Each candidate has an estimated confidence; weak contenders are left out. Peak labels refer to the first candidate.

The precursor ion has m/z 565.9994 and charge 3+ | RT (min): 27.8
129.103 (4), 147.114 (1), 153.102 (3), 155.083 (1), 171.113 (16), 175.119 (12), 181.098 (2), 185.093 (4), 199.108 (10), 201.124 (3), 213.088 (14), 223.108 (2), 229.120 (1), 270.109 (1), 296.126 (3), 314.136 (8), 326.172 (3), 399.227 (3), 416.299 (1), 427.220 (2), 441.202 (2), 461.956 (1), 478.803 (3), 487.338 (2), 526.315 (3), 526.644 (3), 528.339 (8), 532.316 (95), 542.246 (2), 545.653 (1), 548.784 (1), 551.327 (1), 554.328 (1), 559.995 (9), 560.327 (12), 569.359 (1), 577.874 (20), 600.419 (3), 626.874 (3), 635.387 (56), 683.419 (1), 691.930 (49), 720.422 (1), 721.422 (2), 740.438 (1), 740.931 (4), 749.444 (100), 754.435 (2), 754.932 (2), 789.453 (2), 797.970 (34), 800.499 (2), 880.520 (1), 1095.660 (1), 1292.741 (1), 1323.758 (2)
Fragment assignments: y1 (175.119); y3 (416.299); y4 (487.338); y5 (600.419); y7 (800.499); y8^2+ (478.803); y9^2+ (528.339); y10^2+ (577.874); y11^2+ (635.387); y12^2+ (691.930); y13^2+ (749.444); y14^2+ (797.970); y14^3+ (532.316); b2 (199.108); b3 (314.136); b4 (427.220); b5 (542.246); b10^2+ (548.784); y10-NH3^2+ (569.359); y11-NH3^2+ (626.874); y12-NH3^2+ (683.419); y13-H2O^2+ (740.438); y13-NH3^2+ (740.931); y14-NH3^2+ (789.453); b2-H2O (181.098); b3-H2O (296.126); a2 (171.113); a4 (399.227); p-H2O^3+ (559.995); p-NH3^3+ (560.327); internal PD-CO (185.093); internal DI-CO (201.124); internal PD (213.088); internal DI (229.120); internal PDI (326.172); internal PDID (441.202)
Proposed sequence: TPDIDVVRAELALKR, 0.99
Calculated monoisotopic mass: 1694.9679 Da; Precursor error: +5.0 ppm; Intensity explained: 93%; From protein: ATP synthase epsilon chain (atpC, A0A1M6HP96); Protein positions: 110-124; Residues whose order the peaks leave open: A9-E10, L13-K14

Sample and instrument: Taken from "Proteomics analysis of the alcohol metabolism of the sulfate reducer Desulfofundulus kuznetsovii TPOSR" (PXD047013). Source species: Desulfofundulus sp. TPOSR. Cell pellets sonicated in Tris-HCl, reduced (DTT), denatured (urea), alkylated (acrylamide), protein aggregation capture on magnetic beads, trypsin digestion, C8 cleanup; nanoLC C18 50 min gradient, Orbitrap Exploris 480 MS/MS, label-free quantification. Recorded for this sample: strain: TPOSR (DSM 110707); genome: GCF_011393055.1; material: cells; treatment: lactate (20 mM) as electron donor; time: mid-exponential phase. The peptides come from proteins digested with trypsin. Spectra were recorded on Orbitrap Exploris 480 using HCD fragmentation.